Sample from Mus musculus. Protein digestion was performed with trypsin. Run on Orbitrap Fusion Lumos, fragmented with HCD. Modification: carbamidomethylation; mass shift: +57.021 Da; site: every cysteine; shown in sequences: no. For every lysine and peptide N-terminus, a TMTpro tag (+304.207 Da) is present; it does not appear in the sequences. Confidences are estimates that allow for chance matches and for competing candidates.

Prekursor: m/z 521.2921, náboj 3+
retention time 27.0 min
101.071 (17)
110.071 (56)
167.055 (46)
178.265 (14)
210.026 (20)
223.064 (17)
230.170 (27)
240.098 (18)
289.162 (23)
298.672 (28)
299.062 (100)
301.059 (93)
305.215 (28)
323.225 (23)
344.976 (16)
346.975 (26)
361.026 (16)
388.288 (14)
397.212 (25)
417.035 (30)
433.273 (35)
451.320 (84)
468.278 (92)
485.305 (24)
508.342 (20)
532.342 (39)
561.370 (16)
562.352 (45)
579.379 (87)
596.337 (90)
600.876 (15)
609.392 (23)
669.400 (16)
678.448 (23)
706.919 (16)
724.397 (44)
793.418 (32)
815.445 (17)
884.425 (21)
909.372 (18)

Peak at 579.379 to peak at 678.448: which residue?
The gap amounts to 99.069; the matching residue is valine (V) at residue mass 99.068.

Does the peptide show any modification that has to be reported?
No, there is none to report.

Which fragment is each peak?
451.320: y1, 579.379: y2, 678.448: y3, 468.278: b1, 596.337: b2, 724.397: b3, 884.425: b4, 561.370: y2-H2O, 562.352: y2-NH3, 101.071: immonium Q, 305.215: cleaved tag

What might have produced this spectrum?
YQQCVQK 0.99